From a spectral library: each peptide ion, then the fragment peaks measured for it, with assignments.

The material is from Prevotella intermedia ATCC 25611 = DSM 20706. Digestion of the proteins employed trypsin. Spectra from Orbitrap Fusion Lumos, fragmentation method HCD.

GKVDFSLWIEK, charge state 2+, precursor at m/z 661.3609
110.0708	12	?
120.0803	18	F immonium
121.0391	10	?
129.0965	6	?
129.1018	100	y1-H2O
130.0858	16	y1-NH3
136.0753	12	?
141.1020	6	?
147.1123	38	y1
159.0912	8	W immonium
169.0971	7	b2-NH3
175.1184	13	?
178.2361	8	?
178.2455	19	?
183.1485	9	?
186.1232	64	b2
197.1281	6	?
199.1801	7	?
240.1336	7	?
244.0911	6	?
256.1660	7	?
257.1975	5	a3
258.1444	13	y2-H2O
260.1965	15	?
267.1812	21	b3-H2O
276.1548	13	y2
285.1914	21	b3
303.2133	6	?
313.8941	6	?
389.2388	15	y3
400.2193	8	b4
408.1967	6	?
418.2384	6	?
468.2352	7	?
482.7312	6	?
540.2396	9	?
548.2403	6	?
575.3220	28	y4
575.8367	6	?
602.8190	9	?
632.8517	6	y10++
649.2974	8	?
651.8349	8	?
652.3540	8	precursor-H2O++
652.8538	10	precursor-H2O++ isotope
668.3359	12	?
688.4022	6	y5
706.3942	9	?
717.3997	6	?
748.3635	7	?
775.4333	14	y6
781.4182	9	?
805.4588	6	?
830.4853	17	?
909.4769	8	?
922.5030	22	y7
933.4808	8	b8
963.4482	12	?
1006.5665	7	?
1037.5277	51	y8
1062.5199	23	?
1136.5961	52	y9
1170.6274	6	?
1175.6027	11	b10
Confidence in the match: 99%

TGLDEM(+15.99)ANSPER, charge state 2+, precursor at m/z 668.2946
129.1017	14	?
131.0810	7	a2
136.0751	26	?
147.1123	22	?
159.0758	29	b2
175.1182	17	y1
178.2454	10	?
183.1122	12	?
200.1391	13	?
211.1071	14	?
228.1336	77	?
229.1176	10	?
245.0764	7	?
250.1183	19	?
260.1962	28	?
272.1600	15	b3
286.1393	10	int GLD
387.1866	28	b4
391.1969	8	?
392.1117	9	int DEM(+15.99)
401.2137	51	y3
416.2312	11	?
473.7451	23	?
488.2449	39	y4
498.2201	8	b5-H2O
517.2983	11	?
546.2706	10	?
555.2762	59	?
560.2665	8	?
585.2613	7	y5-NH3
602.2885	51	y5
603.7850	12	?
612.2975	56	?
617.7836	9	?
627.2905	7	?
636.2965	17	precursor-CH4SO++
646.3401	18	?
659.2903	11	precursor-H2O++
660.3278	13	?
673.3253	73	y6
687.2921	10	?
756.3632	28	y7-CH4SO
774.4351	7	?
776.3343	9	?
800.3788	11	?
820.3622	40	y7
831.4551	49	?
850.3555	18	?
885.4039	30	y8-CH4SO
928.4721	9	?
931.3929	7	y8-H2O
946.4825	100	?
949.4015	42	y8
963.4392	13	?
964.3951	8	?
1000.4304	59	y9-CH4SO
1060.4531	7	?
1064.4292	79	y9
1077.4840	16	?
1109.5449	91	?
1177.5112	12	y10
1206.5645	10	?
1223.5895	23	?
1234.5471	16	?
Confidence in the match: 99%

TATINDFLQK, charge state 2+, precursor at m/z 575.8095
84.0805	3	K-NH3 immonium
86.0960	10	L/I immonium
101.0705	9	Q immonium
120.0804	13	F immonium
129.1018	10	y1-H2O
130.0858	7	y1-NH3
136.0754	8	?
145.0968	79	a2
147.1124	14	y1
169.1330	7	?
173.0917	64	b2
178.2397	5	?
187.1437	46	int TI-CO
191.1172	4	?
197.1282	6	int TI-H2O
215.1387	11	int TI
228.1342	5	int IN
229.1177	4	?
230.0770	4	int ND
230.1127	3	?
242.1497	3	int LQ
256.1287	22	b3-H2O
257.1605	10	y2-H2O
258.1445	16	y2-NH3
274.1393	23	b3
275.1710	16	y2
299.1706	3	?
301.1322	4	?
329.1268	3	?
329.1817	3	int TIN
341.2177	11	?
343.1605	4	int IND
369.2131	6	b4-H2O
376.1865	4	int DFL
377.1451	14	int NDF
388.2550	14	y3
445.2086	3	?
473.2021	3	?
474.2660	5	?
481.2607	3	?
490.2285	11	int INDF
516.2787	7	y9-H2O++
535.3227	17	y4
566.3098	9	?
566.8044	12	precursor-H2O++
573.2659	6	?
587.3483	6	?
591.2772	4	?
598.2819	3	b6-H2O
618.2816	3	?
650.3496	17	y5
686.3494	4	?
688.3986	7	?
745.3480	4	b7-H2O
747.3651	9	y6-NH3
764.3918	100	y6
775.3595	4	?
851.4575	9	?
858.4319	3	b8-H2O
877.4749	41	y7
961.5001	5	y8-NH3
978.5221	65	y8
1002.5002	4	?
1049.5613	4	y9
Confidence in the match: 99%

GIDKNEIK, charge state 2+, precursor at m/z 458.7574
84.0803	13	K-NH3 immonium
86.0960	27	L/I immonium
102.0546	3	E immonium
110.0709	3	?
129.1018	36	y1-H2O
130.0858	20	y1-NH3
143.1175	100	a2
147.1124	37	y1
171.1124	17	b2
173.0917	8	?
201.0866	6	?
226.1181	5	?
234.1444	8	?
235.0821	3	?
244.0924	5	int NE
244.1288	10	int DK
252.1087	3	?
260.1965	19	y2
286.1394	3	b3
308.1721	2	?
316.1929	3	y5++
357.1760	5	int NEI
358.1500	2	?
358.1733	3	int DKN
359.6975	3	?
367.1351	2	?
371.2290	3	y3-H2O
372.1871	2	int KNE
373.7056	11	y6++
389.2391	3	y3
401.1904	2	?
411.2242	3	?
414.2342	2	b4
415.2132	3	?
430.2474	3	y7++
441.1859	2	?
468.2441	2	?
469.2039	2	?
470.1884	3	?
471.2337	2	?
485.2718	3	y4-H2O
486.2564	2	y4-NH3
487.2147	12	int DKNE
503.2820	10	y4
510.2661	2	b5-H2O
528.2771	5	b5
572.3003	3	?
583.2741	3	?
600.2981	8	?
605.3033	8	?
622.2833	2	?
629.3250	2	a6
631.3773	14	y5
639.3087	2	b6-H2O
640.2952	4	b6-NH3
657.3198	20	b6
677.3592	2	?
682.2795	2	?
718.3876	6	?
728.3929	4	y6-H2O
729.3821	4	y6-NH3
742.4091	2	a7
746.4037	51	y6
770.4035	4	b7
Confidence in the match: 99%